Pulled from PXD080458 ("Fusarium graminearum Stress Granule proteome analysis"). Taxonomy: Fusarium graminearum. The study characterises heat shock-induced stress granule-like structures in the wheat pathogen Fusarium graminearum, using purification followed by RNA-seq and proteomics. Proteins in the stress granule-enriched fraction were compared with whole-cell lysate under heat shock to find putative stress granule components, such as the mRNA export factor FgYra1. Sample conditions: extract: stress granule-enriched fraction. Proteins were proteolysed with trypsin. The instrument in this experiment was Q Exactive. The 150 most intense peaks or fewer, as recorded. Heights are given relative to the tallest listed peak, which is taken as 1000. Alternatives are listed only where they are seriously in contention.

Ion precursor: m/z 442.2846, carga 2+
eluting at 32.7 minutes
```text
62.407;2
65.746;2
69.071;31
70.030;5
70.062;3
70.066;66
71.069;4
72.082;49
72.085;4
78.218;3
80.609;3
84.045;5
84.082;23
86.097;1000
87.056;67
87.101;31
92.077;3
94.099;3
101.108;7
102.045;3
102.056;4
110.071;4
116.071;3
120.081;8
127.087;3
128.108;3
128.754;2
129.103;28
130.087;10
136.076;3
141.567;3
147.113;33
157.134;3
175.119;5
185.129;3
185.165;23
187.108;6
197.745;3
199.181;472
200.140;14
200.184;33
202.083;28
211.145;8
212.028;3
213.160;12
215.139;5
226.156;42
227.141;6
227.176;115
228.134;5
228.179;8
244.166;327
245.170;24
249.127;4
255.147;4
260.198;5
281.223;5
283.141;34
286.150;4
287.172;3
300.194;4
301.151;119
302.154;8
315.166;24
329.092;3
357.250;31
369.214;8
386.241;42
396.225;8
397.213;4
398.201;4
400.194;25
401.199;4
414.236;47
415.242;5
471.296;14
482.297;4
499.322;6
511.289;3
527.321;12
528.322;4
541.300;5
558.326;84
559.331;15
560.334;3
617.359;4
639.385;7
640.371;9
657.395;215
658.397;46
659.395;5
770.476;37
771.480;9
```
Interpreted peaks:
y1	147.113
y2	244.166
y3	357.250
y4	471.296
y5	558.326
y6	657.395
y7	770.476
b2	227.176
b5	527.321
y1-H2O	129.103
y1-NH3	130.087
y2-H2O	226.156
y2-NH3	227.141
y5-NH3	541.300
y6-H2O	639.385
y6-NH3	640.371
a2	199.181
a5	499.322
int. IV-CO	185.165
int. VS	187.108
int. NL-CO	200.140
int. SN	202.083
int. LP	211.145
int. IV	213.160
int. NL	228.134
int. VSN-H2O	283.141
int. IVS	300.194
int. VSN	301.151
int. SNL	315.166
int. IVSN	414.236
imm. P	70.066
imm. V	72.082
imm. K-NH3	84.082
imm. L/I	86.097
imm. N	87.056
imm. K	101.108
imm. P iso1	71.069
imm. L/I iso1	87.101
a2 iso1	200.184
b2 iso1	228.179
y2 iso1	245.170
int. VSN iso1	302.154
int. IVSN iso1	415.242
b5 iso1	528.322
y5 iso1	559.331
y5 iso2	560.334
y6 iso1	658.397
y6 iso2	659.395
y7 iso1	771.480
Top hit: IIVSNLPK, probability 99%
PTMs: none
Elemental formula: C41H74N10O11
Theoretical neutral mass: 882.5539 Da
Explained intensity: 93%
Cleavages seen: 7 of 7
Taxon: Gibberella zeae
Observed mass: 882.555 Da
Order taken from the database: none